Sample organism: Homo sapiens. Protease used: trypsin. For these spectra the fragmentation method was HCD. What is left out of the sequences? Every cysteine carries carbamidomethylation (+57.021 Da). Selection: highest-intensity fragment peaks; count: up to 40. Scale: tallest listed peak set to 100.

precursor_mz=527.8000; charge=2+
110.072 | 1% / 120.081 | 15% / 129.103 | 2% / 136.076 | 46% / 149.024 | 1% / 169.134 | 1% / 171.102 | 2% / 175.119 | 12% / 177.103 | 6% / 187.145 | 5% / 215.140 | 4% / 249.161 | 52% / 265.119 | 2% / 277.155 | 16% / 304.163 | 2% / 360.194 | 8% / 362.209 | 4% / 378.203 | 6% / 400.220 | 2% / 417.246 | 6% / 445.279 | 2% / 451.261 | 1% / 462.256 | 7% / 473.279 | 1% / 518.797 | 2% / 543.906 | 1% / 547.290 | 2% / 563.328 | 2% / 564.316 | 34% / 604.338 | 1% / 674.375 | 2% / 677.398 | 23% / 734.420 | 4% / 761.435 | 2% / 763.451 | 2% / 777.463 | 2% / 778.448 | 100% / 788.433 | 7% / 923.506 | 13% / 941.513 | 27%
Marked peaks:
y(6) 778.45
a(2) 249.16
immonium Y 136.08
y(4) 564.32
y(7) 941.51
y(5) 677.40
b(2) 277.16
immonium F 120.08
y(7)-H2O 923.51
y(1) 175.12
b(3)-H2O 360.19
y(7)-H2O++ 462.26
y(3) 417.25
b(3) 378.20
int(TL-CO) 187.15
int(TL) 215.14
int(TLF) 362.21
p-H2O++ 518.80
y(2) 304.16
int(YT) 265.12
y(4)-NH3 547.29
y(3)-NH3 400.22
b(4)-H2O 473.28
Peptide: IYTLFLQ(+0.98)R [0.99]
Formula: C51H79N11O13
Cleavages seen: 7 of 7
Source protein: Triacylglycerol hydrolase DDHD2 (DDHD2, O94830)
Measured neutral mass: 1053.585 Da
Residues the ladder does not order: none